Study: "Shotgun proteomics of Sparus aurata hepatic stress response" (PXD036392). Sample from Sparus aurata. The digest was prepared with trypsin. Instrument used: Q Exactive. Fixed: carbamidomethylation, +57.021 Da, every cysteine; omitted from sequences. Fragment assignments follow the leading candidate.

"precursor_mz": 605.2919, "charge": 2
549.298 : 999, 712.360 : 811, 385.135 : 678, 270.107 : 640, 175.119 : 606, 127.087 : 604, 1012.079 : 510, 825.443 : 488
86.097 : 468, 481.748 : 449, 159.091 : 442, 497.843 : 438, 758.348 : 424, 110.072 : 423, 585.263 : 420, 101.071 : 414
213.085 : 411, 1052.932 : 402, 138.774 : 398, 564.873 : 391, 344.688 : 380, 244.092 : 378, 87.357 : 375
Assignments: 86.097 = immonium L/I | 127.087 = a2 | 175.119 = y1 | 213.085 = PD internal | 270.107 = b3 | 385.135 = b4 | 549.298 = y5 | 712.360 = y6 | 825.443 = y7
Likeliest peptide: GPDDLYTVSSR
Certainty: 0.99
Mods: none
Molecular formula: C51H80N14O20
Share of listed intensity explained: 49%
Stretches of unproven order: G1-D3, T7-S10